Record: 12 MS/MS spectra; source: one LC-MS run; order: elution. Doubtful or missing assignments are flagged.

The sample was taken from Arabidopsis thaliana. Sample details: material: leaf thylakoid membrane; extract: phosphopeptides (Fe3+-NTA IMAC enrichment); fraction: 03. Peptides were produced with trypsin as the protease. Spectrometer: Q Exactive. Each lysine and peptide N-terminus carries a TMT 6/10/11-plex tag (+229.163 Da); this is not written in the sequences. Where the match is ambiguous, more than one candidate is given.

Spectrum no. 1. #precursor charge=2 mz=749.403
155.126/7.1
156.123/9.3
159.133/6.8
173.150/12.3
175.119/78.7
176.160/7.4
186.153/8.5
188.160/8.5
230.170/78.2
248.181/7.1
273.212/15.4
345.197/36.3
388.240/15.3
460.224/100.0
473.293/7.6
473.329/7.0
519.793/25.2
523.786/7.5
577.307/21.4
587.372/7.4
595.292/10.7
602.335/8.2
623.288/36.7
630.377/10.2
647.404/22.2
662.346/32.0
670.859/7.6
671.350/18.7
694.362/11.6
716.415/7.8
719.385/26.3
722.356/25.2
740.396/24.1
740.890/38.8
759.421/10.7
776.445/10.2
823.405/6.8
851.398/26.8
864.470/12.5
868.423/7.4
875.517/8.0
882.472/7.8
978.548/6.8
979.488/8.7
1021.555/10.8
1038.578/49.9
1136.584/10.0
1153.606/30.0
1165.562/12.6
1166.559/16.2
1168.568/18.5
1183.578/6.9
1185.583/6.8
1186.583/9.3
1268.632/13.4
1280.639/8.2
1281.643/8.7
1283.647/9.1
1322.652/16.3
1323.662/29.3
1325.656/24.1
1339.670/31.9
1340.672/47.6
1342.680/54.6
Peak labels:
m/z 175.119: y1+ +R
m/z 647.404: y3+ +KD
m/z 776.445: y4+ +E
m/z 875.517: y5+ +V
m/z 1038.578: y6+ +Y
m/z 519.793: y6++
m/z 1153.606: y7+ +D
m/z 577.307: y7++
m/z 345.197: b1+ +D
m/z 460.224: b2+ +D
m/z 623.288: b3+ +Y
m/z 722.356: b4+ +V
m/z 851.398: b5+ +E
m/z 662.346: b7++ +KD
m/z 630.377: y3-NH3+
m/z 759.421: y4-NH3+
m/z 1021.555: y6-NH3+
m/z 1136.584: y7-NH3+
m/z 595.292: a3+
m/z 694.362: a4+
m/z 823.405: a5+
m/z 740.396: precursor-H2O++
m/z 740.890: precursor-NH3++
m/z 473.293: internal KD
m/z 602.335: internal EKD
m/z 230.170: cleaved tag
Top candidate: DDYVEKDR
Conf.: 99%
Lower-ranked matches: none close
PTMs: only the fixed ones
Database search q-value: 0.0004
Taxon: Arabidopsis thaliana
Neutral mass: 1496.791 Da
Order not shown by the fragments: K6-D7

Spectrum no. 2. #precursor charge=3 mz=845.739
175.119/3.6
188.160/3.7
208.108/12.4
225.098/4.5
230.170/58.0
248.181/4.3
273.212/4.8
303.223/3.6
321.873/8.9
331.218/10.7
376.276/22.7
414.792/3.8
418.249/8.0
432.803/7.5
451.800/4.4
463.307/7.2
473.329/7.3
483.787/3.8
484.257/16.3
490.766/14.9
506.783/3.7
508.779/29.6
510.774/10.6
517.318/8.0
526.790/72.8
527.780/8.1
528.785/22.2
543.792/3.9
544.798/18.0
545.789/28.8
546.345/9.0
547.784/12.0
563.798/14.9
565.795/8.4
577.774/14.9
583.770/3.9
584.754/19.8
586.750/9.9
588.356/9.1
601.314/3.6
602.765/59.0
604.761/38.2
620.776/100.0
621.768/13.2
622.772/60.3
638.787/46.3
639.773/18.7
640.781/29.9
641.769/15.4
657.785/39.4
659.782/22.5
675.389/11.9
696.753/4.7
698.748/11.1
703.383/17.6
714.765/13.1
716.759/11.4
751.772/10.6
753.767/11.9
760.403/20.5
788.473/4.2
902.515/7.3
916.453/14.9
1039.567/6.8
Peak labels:
m/z 376.276: y1+ +K
m/z 463.307: y2+ +S
m/z 331.218: b1+ +T
m/z 418.249: b2+ +S
m/z 517.318: b3+ +V
m/z 588.356: b4+ +A
m/z 703.383: b5+ +D
m/z 760.403: b6+ +G
m/z 546.345: y3-CH4SO+
m/z 788.473: y5-CH4SO+
m/z 902.515: y6-CH4SO+
m/z 1039.567: y7-CH4SO+
m/z 916.453: b8-H3PO4+
m/z 303.223: a1+
m/z 675.389: a5+
m/z 230.170: cleaved tag
Top candidate: TSVADGSS[Phospho]PPHSHNIEM[Oxidation]SK
Conf.: 45%
Lower-ranked matches: TSVADGSSPPHS[Phospho]HNIEM[Oxidation]SK [25%]; TSVADGS[Phospho]SPPHSHNIEM[Oxidation]SK [20%]
The site of the modification is ambiguous.
Taxon: Arabidopsis thaliana
Neutral mass: 2534.195 Da

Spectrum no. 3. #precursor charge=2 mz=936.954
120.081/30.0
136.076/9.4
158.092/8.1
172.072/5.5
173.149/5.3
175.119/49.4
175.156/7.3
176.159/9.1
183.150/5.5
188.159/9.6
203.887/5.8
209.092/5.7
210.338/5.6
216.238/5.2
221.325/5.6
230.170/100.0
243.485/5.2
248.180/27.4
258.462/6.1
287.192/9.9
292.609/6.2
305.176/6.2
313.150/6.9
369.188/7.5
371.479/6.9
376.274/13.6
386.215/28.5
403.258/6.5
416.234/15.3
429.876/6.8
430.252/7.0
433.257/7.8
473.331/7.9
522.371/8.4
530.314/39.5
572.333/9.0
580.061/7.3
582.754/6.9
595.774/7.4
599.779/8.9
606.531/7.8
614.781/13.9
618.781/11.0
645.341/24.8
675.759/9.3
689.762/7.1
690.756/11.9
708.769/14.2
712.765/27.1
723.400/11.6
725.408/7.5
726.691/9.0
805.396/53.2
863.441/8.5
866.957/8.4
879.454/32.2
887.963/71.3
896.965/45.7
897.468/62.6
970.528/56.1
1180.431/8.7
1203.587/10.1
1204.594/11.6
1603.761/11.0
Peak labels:
m/z 175.119: y1+ +R
m/z 805.396: y7+
m/z 287.192: b1+ +G
m/z 416.234: b2+ +E
m/z 572.333: b3+ +R
m/z 158.092: y1-NH3+
m/z 1203.587: y11-H3PO4+
m/z 723.400: b5-NH3+
m/z 970.528: b7-H3PO4+
m/z 887.963: precursor-H3PO4++
m/z 313.150: internal PQS
m/z 120.081: imm(F)
m/z 230.170: cleaved tag
m/z 1204.594: y11-H3PO4+ isotope
Top candidate: GERPAFT[Phospho]PQSGNFR
Conf.: 90%
Lower-ranked matches: none close
PTMs: phosphorylation on T7
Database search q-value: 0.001
Neutral mass: 1871.893 Da
Order not shown by the fragments: P4-T7, P8-F13

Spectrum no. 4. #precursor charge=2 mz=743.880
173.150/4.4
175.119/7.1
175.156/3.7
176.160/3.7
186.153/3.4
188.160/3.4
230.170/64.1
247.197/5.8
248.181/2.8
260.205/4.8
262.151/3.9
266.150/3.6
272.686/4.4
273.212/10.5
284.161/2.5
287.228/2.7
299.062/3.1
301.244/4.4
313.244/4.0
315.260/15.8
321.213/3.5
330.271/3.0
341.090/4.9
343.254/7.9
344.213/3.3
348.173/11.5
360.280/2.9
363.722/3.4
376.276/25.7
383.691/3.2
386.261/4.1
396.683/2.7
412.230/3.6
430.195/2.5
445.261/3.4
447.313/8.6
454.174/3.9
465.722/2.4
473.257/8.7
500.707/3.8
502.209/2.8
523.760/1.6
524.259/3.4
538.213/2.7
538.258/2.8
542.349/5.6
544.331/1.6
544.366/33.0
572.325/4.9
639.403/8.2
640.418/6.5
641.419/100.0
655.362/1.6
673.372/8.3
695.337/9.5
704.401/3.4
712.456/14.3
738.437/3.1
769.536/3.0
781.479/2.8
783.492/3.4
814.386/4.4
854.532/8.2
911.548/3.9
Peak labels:
m/z 175.119: y1+ +R
m/z 262.151: y2+ +S
m/z 814.386: y6+
m/z 344.213: b1+ +N
m/z 473.257: b2+ +E
m/z 572.325: b3+ +V
m/z 673.372: b4+ +T
m/z 655.362: b4-H2O+
m/z 445.261: a2+
m/z 544.331: a3+
m/z 230.170: cleaved tag
Top candidate: NEVTPY[Phospho]LVSR
Conf.: 85%
Lower-ranked matches: none close
PTMs: phosphorylation on Y6
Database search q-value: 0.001
Neutral mass: 1485.745 Da
Order not shown by the fragments: P5-V8

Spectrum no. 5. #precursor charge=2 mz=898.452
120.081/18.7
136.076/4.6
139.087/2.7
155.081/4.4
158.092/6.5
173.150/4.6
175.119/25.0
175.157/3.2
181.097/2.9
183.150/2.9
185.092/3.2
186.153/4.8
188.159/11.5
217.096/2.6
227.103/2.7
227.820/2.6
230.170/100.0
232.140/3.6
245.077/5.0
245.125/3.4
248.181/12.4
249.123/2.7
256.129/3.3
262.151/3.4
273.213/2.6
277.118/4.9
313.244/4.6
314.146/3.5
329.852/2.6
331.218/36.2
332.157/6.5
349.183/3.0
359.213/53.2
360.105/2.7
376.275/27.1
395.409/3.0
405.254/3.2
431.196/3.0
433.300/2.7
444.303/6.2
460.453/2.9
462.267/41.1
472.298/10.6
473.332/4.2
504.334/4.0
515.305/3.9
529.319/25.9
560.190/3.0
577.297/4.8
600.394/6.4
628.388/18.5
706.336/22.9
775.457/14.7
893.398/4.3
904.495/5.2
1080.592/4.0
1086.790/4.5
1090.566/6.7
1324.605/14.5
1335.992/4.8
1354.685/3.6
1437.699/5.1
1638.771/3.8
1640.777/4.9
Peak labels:
m/z 175.119: y1+ +R
m/z 262.151: y2+ +S
m/z 349.183: y3+ +S
m/z 462.267: y4+ +I
m/z 577.297: y5+ +D
m/z 706.336: y6+ +E
m/z 1324.605: y12+
m/z 1437.699: y13+ +I
m/z 359.213: b1+ +E
m/z 472.298: b2+ +I
m/z 529.319: b3+ +G
m/z 628.388: b4+ +V
m/z 775.457: b5+ +F
m/z 904.495: b6+ +E
m/z 1090.566: b8+ +AD
m/z 158.092: y1-NH3+
m/z 245.125: y2-NH3+
m/z 332.157: y3-NH3+
m/z 331.218: a1+
m/z 444.303: a2+
m/z 600.394: a4+
m/z 245.077: internal DE
m/z 249.123: internal FE-CO
m/z 277.118: internal FE
m/z 360.105: internal DED
m/z 120.081: imm(F)
m/z 230.170: cleaved tag
Top candidate: EIGVFEADEDISSR
Conf.: 99%
Lower-ranked matches: none close
PTMs: only the fixed ones
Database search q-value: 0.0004
Neutral mass: 1794.889 Da
Order not shown by the fragments: A7-D8

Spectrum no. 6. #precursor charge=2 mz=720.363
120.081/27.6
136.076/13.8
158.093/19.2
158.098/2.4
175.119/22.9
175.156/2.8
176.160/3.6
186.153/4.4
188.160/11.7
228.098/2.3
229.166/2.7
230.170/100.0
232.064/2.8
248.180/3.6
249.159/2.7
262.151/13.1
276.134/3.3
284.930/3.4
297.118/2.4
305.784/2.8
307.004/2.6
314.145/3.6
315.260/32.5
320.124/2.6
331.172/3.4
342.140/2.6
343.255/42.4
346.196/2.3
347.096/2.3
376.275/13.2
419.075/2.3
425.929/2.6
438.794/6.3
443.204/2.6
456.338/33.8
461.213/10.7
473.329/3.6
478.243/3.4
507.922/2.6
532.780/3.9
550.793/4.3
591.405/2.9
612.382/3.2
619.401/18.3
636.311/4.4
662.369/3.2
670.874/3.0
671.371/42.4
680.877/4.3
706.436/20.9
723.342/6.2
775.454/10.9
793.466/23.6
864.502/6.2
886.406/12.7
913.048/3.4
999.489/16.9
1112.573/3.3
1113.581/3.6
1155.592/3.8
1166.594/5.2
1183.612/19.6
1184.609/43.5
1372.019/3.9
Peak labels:
m/z 175.119: y1+ +R
m/z 262.151: y2+ +S
m/z 343.255: b1+ +L
m/z 456.338: b2+ +L
m/z 619.401: b3+ +Y
m/z 706.436: b4+ +S
m/z 793.466: b5+ +S
m/z 864.502: b6+ +A
m/z 158.093: y1-NH3+
m/z 331.172: y3-H3PO4+
m/z 478.243: y4-H3PO4+
m/z 636.311: y6-H3PO4+
m/z 723.342: y7-H3PO4+
m/z 886.406: y8-H3PO4+
m/z 999.489: y9-H3PO4+
m/z 775.454: b5-H2O+
m/z 315.260: a1+
m/z 591.405: a3+
m/z 671.371: precursor-H3PO4++
m/z 120.081: imm(F)
m/z 136.076: imm(Y)
m/z 230.170: cleaved tag
Top candidate: LLYSSAFS[Phospho]SR
Conf.: 90%
Lower-ranked matches: LLYSSAFSS[Phospho]R [5%]
The site of the modification is ambiguous.
PTMs: phosphorylation on S8
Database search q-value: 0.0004
Neutral mass: 1438.711 Da
Order not shown by the fragments: F7-S8

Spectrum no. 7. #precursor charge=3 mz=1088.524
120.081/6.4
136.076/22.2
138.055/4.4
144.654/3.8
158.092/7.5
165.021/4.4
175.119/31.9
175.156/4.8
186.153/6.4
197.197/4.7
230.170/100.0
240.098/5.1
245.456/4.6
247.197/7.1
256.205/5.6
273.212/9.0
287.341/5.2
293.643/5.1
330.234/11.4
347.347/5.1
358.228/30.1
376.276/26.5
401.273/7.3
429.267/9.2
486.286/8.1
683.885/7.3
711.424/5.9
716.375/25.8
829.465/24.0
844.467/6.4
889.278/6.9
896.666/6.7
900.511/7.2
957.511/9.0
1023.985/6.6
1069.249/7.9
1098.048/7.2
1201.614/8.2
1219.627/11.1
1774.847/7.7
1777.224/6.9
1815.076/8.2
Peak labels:
m/z 175.119: y1+ +R
m/z 844.467: y8+
m/z 358.228: b1+ +Q
m/z 429.267: b2+ +A
m/z 486.286: b3+ +G
m/z 716.375: b5+ +TE
m/z 829.465: b6+ +L
m/z 900.511: b7+ +A
m/z 957.511: b8+ +G
m/z 158.092: y1-NH3+
m/z 1219.627: y12-NH3+
m/z 1023.985: y18-NH3++
m/z 330.234: a1+
m/z 401.273: a2+
m/z 120.081: imm(F)
m/z 136.076: imm(Y)
m/z 230.170: cleaved tag
Top candidate: QAGTELAGENALERY[Phospho]DSSAFGQVVATNR
Conf.: 40%
Lower-ranked matches: QAGTELAGENALERYDS[Phospho]SAFGQVVATNR [30%]; QAGTELAGENALERYDSS[Phospho]AFGQVVATNR [20%]
The site of the modification is ambiguous.
Neutral mass: 3262.550 Da

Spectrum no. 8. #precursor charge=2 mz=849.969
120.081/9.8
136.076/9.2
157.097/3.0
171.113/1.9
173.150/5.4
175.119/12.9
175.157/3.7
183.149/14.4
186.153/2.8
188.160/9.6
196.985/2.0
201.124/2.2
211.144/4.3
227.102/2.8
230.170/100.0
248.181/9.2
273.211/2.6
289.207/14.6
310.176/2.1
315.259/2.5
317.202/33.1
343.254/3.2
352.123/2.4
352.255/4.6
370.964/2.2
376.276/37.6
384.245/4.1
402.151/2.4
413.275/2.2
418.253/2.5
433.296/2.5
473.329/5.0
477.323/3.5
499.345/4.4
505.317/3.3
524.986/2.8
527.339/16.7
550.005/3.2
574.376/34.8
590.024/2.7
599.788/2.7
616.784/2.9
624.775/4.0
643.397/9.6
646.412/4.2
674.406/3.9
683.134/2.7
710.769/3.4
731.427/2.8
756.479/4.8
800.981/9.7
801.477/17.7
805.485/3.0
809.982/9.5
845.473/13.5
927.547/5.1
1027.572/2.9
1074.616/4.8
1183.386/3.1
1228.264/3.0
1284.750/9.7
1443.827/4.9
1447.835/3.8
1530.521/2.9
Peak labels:
m/z 376.276: y1+ +K
m/z 477.323: y2+ +T
m/z 574.376: y3+ +P
m/z 317.202: b1+ +S
m/z 527.339: b3+ +PI
m/z 674.406: b4+ +F
m/z 731.427: b5+ +G
m/z 845.473: b6+ +N
m/z 643.397: y4-H3PO4+
m/z 756.479: y5-H3PO4+
m/z 927.547: y7-H3PO4+
m/z 1074.616: y8-H3PO4+
m/z 1284.750: y10-H3PO4+
m/z 1027.572: b8-H3PO4+
m/z 289.207: a1+
m/z 499.345: a3+
m/z 646.412: a4+
m/z 800.981: precursor-H3PO4++
m/z 183.149: internal PI-CO
m/z 211.144: internal PI
m/z 120.081: imm(F)
m/z 230.170: cleaved tag
m/z 801.477: precursor-H3PO4++ isotope
Top candidate: SPIFGNLS[Phospho]PTK
Conf.: 99%
Lower-ranked matches: none close
PTMs: phosphorylation on S8
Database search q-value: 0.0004
Neutral mass: 1697.923 Da
Order not shown by the fragments: P2-I3, L7-S8

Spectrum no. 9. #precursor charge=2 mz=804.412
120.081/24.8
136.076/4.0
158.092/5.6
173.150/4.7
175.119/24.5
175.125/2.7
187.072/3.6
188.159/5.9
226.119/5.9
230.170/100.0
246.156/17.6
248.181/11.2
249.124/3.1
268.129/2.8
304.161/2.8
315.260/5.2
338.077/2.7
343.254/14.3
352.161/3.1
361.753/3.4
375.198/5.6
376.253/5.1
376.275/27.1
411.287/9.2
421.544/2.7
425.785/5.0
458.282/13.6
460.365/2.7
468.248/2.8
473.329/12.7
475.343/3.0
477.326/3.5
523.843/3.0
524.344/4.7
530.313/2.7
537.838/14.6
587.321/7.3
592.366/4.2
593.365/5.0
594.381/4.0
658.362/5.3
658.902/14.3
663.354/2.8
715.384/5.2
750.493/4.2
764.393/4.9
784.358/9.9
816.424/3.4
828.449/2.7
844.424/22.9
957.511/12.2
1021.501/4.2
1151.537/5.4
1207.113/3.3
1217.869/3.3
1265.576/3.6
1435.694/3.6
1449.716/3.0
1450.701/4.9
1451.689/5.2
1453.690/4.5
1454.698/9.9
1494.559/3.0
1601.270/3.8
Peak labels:
m/z 175.119: y1+ +R
m/z 246.156: y2+ +A
m/z 375.198: y3+ +E
m/z 764.393: y6+ +LFE
m/z 1021.501: y9+ +AGE
m/z 1265.576: y11+ +DE
m/z 343.254: b1+ +I
m/z 458.282: b2+ +D
m/z 587.321: b3+ +E
m/z 658.362: b4+ +A
m/z 715.384: b5+ +G
m/z 844.424: b6+ +E
m/z 957.511: b7+ +L
m/z 158.092: y1-NH3+
m/z 315.260: a1+
m/z 120.081: imm(F)
m/z 230.170: cleaved tag
Top candidate: IDEAGELFEEAR
Conf.: 99%
Lower-ranked matches: none close
PTMs: only the fixed ones
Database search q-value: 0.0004
Taxon: Arabidopsis thaliana
Neutral mass: 1606.809 Da
Order not shown by the fragments: F8-E9

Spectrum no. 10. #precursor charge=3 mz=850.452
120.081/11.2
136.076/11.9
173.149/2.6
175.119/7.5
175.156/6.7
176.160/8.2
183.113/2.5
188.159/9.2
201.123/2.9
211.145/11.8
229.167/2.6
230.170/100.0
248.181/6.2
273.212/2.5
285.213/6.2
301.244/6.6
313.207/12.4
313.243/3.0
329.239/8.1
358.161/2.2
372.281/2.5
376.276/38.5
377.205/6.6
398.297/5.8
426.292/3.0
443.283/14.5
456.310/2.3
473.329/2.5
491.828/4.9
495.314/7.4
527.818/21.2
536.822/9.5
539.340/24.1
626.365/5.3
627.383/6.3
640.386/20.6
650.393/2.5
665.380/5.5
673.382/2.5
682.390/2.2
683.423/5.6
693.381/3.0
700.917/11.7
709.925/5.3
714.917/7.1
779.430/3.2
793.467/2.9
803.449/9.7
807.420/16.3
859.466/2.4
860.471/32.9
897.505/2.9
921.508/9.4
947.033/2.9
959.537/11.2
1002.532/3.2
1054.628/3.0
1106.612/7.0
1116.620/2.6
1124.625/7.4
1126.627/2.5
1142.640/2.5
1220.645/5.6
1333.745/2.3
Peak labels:
m/z 376.276: y1+ +K
m/z 539.340: y2+ +Y
m/z 640.386: y3+ +T
m/z 803.449: y4+ +Y
m/z 860.471: y5+ +G
m/z 959.537: y6+ +V
m/z 1106.612: y7+ +F
m/z 1220.645: y8+ +N
m/z 1333.745: y9+ +I
m/z 947.033: y12++ +SKD
m/z 377.205: b1+ +M[Oxidation]
m/z 426.292: b2-CH4SO+
m/z 673.382: b8-H3PO4++
m/z 120.081: imm(F)
m/z 136.076: imm(Y)
m/z 230.170: cleaved tag
Top candidate: M[Oxidation]LS[Phospho]SKDINFVGYTYK
Conf.: 80%
Lower-ranked matches: M[Oxidation]LSS[Phospho]KDINFVGYTYK [20%]
The site of the modification is ambiguous.
Neutral mass: 2548.334 Da

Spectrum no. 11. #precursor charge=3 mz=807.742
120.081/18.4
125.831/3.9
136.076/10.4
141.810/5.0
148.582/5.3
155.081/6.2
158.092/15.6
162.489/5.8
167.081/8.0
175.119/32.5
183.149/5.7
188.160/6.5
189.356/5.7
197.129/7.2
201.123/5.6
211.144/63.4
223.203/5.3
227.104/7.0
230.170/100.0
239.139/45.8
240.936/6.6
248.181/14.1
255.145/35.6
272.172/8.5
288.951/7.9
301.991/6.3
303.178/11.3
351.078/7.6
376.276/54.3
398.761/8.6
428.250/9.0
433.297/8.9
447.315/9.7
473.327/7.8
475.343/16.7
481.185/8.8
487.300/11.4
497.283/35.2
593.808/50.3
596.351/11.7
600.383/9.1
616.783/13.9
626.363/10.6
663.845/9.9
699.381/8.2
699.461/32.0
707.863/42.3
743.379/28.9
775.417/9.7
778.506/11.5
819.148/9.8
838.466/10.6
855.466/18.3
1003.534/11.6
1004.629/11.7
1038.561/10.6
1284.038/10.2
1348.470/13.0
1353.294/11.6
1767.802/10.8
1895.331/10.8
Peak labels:
m/z 175.119: y1+ +R
m/z 272.172: y2+ +P
m/z 497.283: y5+ +PGA
m/z 596.351: y6+ +V
m/z 1038.561: y10+
m/z 428.250: b6++
m/z 158.092: y1-NH3+
m/z 255.145: y2-NH3+
m/z 593.808: b9-H3PO4++
m/z 707.863: b11-H3PO4++
m/z 743.379: b12-H3PO4++
m/z 120.081: imm(F)
m/z 230.170: cleaved tag
Top candidate: TGPRVDS[Phospho]FDVEALEVPGAPR
Conf.: 80%
Lower-ranked matches: T[Phospho]GPRVDSFDVEALEVPGAPR [10%]
The site of the modification is ambiguous.
Neutral mass: 2420.204 Da

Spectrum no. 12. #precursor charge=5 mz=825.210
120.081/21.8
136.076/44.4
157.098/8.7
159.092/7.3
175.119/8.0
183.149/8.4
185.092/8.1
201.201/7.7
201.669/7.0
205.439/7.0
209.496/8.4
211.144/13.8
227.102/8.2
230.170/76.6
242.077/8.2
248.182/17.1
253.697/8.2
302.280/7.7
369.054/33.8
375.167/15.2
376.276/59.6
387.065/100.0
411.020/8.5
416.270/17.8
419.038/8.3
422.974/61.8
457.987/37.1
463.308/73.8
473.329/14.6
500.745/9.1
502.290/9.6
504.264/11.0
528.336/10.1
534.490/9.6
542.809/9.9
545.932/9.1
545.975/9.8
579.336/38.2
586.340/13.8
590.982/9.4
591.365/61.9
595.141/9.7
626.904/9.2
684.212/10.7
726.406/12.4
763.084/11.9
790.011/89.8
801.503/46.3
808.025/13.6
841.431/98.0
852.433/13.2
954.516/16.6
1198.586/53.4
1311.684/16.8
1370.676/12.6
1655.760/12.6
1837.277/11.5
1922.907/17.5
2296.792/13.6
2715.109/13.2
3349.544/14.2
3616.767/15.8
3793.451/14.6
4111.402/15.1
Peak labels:
m/z 376.276: y1+ +K
m/z 463.308: y2+ +S
m/z 591.365: y3+ +Q
m/z 801.503: y5+ +PL
m/z 416.270: b2+ +SV
m/z 579.336: b3+ +Y
m/z 726.406: b4+ +F
m/z 841.431: b5+ +D
m/z 954.516: b6+ +L
m/z 1198.586: b8+ +ED
m/z 375.167: internal PYN
m/z 120.081: imm(F)
m/z 136.076: imm(Y)
m/z 159.092: imm(W)
m/z 230.170: cleaved tag
Top candidate: SVYFDLEDLGNTTGQWDVYGSDAPSPYNPLQSK
Conf.: 90%
Lower-ranked matches: none close
PTMs: only the fixed ones
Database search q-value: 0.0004
Neutral mass: 4121.014 Da
Order not shown by the fragments: S1-V2, E7-D8, L9-N28, P29-L30